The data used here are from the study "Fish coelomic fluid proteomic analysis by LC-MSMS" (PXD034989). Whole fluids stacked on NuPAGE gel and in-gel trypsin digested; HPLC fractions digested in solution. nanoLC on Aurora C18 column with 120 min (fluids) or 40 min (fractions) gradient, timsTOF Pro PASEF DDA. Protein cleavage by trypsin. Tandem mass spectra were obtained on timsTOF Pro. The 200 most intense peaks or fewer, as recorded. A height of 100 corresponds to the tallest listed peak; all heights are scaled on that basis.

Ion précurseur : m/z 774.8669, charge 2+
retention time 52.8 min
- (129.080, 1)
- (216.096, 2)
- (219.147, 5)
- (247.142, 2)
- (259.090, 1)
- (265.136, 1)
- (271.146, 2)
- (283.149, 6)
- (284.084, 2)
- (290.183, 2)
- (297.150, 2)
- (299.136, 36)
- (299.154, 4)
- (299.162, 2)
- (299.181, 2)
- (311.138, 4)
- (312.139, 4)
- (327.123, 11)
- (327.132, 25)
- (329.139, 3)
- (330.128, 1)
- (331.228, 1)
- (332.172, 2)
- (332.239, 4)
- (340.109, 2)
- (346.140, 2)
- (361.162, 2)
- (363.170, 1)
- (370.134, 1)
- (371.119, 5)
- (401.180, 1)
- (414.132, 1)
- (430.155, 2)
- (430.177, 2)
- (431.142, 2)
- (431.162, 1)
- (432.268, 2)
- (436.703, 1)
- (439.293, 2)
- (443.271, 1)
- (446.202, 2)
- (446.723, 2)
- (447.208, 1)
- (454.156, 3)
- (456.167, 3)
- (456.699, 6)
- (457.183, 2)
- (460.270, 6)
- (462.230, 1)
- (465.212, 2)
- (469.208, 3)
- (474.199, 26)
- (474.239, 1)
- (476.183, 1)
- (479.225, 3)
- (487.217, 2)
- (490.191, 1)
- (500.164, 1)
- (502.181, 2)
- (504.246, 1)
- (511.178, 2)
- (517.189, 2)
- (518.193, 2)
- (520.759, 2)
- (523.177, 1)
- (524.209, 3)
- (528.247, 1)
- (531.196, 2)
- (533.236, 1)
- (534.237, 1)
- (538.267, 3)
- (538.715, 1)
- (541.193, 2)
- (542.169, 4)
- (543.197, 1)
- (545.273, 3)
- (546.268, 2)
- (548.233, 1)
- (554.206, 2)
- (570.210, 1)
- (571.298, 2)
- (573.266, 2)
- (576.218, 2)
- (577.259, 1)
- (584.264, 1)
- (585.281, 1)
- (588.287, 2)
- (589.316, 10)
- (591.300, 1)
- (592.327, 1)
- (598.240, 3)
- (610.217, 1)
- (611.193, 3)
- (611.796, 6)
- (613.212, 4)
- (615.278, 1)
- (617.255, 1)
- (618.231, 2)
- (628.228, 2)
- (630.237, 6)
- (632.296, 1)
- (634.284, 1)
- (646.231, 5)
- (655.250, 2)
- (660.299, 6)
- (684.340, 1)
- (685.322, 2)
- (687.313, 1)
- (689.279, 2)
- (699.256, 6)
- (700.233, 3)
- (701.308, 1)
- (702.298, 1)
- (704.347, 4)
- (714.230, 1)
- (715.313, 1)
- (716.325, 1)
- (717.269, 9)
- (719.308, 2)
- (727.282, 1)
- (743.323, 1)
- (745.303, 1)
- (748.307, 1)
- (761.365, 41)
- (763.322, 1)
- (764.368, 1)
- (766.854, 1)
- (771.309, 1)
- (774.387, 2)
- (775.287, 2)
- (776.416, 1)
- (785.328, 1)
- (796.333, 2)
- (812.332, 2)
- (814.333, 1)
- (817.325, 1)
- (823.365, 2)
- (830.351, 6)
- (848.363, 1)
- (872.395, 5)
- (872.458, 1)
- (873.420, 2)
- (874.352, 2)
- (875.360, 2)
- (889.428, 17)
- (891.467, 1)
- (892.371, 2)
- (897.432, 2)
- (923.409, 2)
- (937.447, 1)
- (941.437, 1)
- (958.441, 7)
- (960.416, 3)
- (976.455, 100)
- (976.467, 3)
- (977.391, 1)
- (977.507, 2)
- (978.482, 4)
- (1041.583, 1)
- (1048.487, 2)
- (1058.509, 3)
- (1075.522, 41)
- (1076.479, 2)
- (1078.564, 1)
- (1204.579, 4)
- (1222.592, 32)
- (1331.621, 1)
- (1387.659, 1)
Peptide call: YYFVSQGDEEALK
Confidence: firm, 99%
Elemental formula: C71H101N15O24; Calculated monoisotopic mass: 1547.7144 Da; Mass error: +3.1 ppm; Intensity explained: 60%; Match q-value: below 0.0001; Measured neutral mass: 1547.719 Da
Assignments:
ion	m/z
internal SQ	216.096
internal FV-CO	219.147
internal FV	247.142
internal EE	259.090
a2	299.136
internal YF	311.138
b2	327.132
internal EEA	330.128
y3	331.228
internal QGDE	430.155
internal GDEE	431.142
y8-NH3²⁺	436.703
a3	446.202
a3 13C	447.208
y4	460.270
internal FVSQ	462.230
b3	474.199
y10²⁺	538.267
a4	545.273
y5-H2O	571.298
b4	573.266
y5	589.316
y11²⁺	611.796
b5	660.299
y6-NH3	687.313
y6	704.347
y7	761.365
y8-NH3	872.395
y8	889.428
y9-H2O	958.441
b8	960.416
y9	976.455
y10-NH3	1058.509
y10	1075.522
y11-H2O	1204.579
y11	1222.592